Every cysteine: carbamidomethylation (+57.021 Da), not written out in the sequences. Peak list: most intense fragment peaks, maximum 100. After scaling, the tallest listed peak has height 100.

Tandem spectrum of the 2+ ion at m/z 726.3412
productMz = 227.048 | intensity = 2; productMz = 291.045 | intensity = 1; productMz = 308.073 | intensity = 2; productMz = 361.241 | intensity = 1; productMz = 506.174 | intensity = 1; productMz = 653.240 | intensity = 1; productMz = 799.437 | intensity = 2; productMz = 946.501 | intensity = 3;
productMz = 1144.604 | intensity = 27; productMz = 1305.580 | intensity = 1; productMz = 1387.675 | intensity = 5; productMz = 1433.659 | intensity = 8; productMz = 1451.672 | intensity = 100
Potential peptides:
- CM(ox)PTFQFYK(hib)K, probability 90%
Error: +3.7 ppm | Cleavages seen: 5 of 9 | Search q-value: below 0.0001 | Protein: Thioredoxin (Txn, P10639) | Order taken from the database: C1-M2, P3-T4, Q6-Y8
Identified fragments:
b_2 308.073
y_2 361.241
b_4 506.174
b_5 653.240
y_5 799.437
y_6 946.501
y_8 1144.604
b_9 1305.580
precursor 1451.672

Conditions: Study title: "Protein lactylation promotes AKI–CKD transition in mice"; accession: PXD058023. The sample was taken from Mus musculus. The study asks whether protein lactylation drives the transition from acute kidney injury to chronic kidney disease in mice. Severe and moderate ischemic AKI models (35 or 25 min bilateral renal ischemia) were compared, and the lactylome of kidney tissue was profiled over time after injury. Experimental condition: material: kidney. For digestion, trypsin was used. Source instrument: timsTOF Pro. Where isotope peaks gave a fragment's charge, it was converted to its singly charged m/z.